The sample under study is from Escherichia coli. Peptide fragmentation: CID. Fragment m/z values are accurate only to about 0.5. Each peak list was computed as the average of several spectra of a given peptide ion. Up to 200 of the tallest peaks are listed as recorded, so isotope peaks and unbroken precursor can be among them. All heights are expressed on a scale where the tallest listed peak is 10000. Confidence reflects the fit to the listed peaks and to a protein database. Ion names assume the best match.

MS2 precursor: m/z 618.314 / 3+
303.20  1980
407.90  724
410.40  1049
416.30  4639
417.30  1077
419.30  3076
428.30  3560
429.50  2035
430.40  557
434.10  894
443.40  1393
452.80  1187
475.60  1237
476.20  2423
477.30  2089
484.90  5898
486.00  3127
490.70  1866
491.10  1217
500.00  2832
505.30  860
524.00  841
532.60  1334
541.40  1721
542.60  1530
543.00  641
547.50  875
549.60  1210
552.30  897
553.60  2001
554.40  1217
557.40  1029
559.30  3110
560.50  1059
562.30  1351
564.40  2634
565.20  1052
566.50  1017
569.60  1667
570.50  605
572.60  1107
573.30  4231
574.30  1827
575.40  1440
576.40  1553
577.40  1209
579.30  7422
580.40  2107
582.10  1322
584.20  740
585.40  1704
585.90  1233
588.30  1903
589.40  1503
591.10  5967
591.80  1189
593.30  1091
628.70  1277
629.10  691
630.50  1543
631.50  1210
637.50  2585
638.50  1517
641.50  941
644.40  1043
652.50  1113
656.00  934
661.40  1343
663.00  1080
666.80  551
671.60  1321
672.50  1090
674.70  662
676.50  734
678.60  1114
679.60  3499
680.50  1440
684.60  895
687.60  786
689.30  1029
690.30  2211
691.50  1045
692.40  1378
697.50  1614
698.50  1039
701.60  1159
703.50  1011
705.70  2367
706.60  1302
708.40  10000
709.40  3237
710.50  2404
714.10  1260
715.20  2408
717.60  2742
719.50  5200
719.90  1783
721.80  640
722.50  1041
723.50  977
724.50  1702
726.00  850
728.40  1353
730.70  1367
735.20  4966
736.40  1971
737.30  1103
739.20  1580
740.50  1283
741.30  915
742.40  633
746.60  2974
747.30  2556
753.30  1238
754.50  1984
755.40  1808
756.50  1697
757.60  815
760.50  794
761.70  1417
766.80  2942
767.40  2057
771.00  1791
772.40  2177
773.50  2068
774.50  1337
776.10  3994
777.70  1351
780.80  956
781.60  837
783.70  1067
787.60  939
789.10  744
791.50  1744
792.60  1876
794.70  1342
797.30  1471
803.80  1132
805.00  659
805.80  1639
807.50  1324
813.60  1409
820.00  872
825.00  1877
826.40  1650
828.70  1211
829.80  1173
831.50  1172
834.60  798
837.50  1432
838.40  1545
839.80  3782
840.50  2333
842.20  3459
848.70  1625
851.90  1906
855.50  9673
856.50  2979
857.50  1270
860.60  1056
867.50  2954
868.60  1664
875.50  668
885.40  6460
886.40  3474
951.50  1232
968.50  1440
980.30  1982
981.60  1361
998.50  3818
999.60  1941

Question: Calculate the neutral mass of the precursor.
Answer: Neutral mass: 1851.920 Da; formula: (m/z − 1.00728) × 3.

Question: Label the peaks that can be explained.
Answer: 303.20 (y2 +QR), 416.30 (y3 +L), 579.30 (y4 +Y), 708.40 (y5 +E), 855.50 (y6 +M(ox)), 428.30 (y6²⁺), 968.50 (y7 +L), 484.90 (y7²⁺), 541.40 (y8²⁺ +L), 644.40 (b5), 772.40 (b7 +AG), 885.40 (b8 +L), 443.40 (b8²⁺), 998.50 (b9 +L), 573.30 (b10²⁺ +M(ox)), 719.50 (b12²⁺ +EY), 776.10 (b13²⁺ +L), 839.80 (b14²⁺ +Q), 417.30 (y3 13C), 580.40 (y4 13C), 709.40 (y5 13C), 856.50 (y6 13C), 886.40 (b8 13C), 999.60 (b9 13C)

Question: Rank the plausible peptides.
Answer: EYHTIAGLLM(ox)EYLQR (confidence 0.99)

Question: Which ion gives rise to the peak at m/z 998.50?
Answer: m/z 998.50: b9, the first 9 residues (EYHTIAGLL), charge 1+.

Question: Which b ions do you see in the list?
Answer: b5, b7, b8, b9, b10, b12, b13 and b14.